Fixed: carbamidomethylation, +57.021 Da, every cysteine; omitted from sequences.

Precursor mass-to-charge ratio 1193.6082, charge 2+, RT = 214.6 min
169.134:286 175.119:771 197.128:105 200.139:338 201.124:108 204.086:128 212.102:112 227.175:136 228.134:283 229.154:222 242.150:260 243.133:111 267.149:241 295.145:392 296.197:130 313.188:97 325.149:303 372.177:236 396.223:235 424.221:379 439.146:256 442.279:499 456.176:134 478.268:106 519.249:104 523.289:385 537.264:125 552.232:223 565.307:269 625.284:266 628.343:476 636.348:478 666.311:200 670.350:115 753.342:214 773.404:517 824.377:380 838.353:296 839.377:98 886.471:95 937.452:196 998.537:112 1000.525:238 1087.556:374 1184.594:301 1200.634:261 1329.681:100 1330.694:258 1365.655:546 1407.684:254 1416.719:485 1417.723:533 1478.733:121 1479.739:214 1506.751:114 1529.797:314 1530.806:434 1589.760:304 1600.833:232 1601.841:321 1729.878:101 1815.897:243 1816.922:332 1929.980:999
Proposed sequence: NLDNLSQ[Deamidated]ALSELSNLHAYNLR 0.65 or NLDNLSQALSELSNLHAYNLR via the M+1 peak 0.30
The 1 Da shift has two readings: isotope or deamidation.
Protein: Hemoglobin alpha, subunit D (HBAD, A0A674HCY7); Observed mass: 2385.202 Da
Peak annotations, taking the likeliest candidate:
1929.980	y17
175.119	y1
1417.723	y12 M+1
773.404	y6
1416.719	y12
636.348	y5
1530.806	y13 M+1
1087.556	y9
200.139	a2
1816.922	y16
1601.841	y14 M+1
1529.797	y13
325.149	b3-H2O
1184.594	parent-H2O(2+)
228.134	b2
565.307	y4
1200.634	y10
1000.525	y8
1600.833	y14
1729.878	y15
1329.681	y11
839.377	b8-H2O
886.471	y7

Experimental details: Organism of origin: Taeniopygia guttata. The study characterises the germline-restricted chromosome (GRC) of the zebra finch and tests whether GRC-linked gene paralogs are translated. Testes from seven males and ovaries from two females were analysed by gel-fractionated shotgun proteomics, searching for peptides specific to GRC-linked versus autosomal paralogs. Conditions of this sample: run type: fraction series; extract: RIPA buffer protein extract, SDS-PAGE in-gel tryptic digest. The digestion used trypsin. Spectra from Q Exactive, fragmentation method HCD.